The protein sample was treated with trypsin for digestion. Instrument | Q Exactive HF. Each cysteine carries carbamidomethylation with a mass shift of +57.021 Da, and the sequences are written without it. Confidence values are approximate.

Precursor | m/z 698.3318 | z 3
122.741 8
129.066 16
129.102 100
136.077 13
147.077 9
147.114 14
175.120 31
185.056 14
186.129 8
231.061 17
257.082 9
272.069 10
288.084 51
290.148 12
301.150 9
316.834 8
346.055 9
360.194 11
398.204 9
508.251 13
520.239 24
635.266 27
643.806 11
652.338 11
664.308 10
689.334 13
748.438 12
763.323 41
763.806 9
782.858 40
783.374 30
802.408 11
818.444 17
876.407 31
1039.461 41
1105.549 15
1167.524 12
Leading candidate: DDGLKPGDKQYLQDTEDR, 0.99
Modified residues: none
Elemental formula: C87H137N25O35
Monoisotopic mass: 2091.9709 Da
Bonds covered: 11 of 17
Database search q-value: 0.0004
Protein match: succinate dehydrogenase (A0A3G2FPM7)
Fragment assignments: 136.077 is Y immonium; 175.120 is y1; 231.061 is b2; 288.084 is b3; 290.148 is y2; 301.150 is internal GDK; 398.204 is internal KPGD; 520.239 is y4; 635.266 is y5; 763.323 is y6; 782.858 is y13^2; 876.407 is y7; 1039.461 is y8; 1167.524 is y9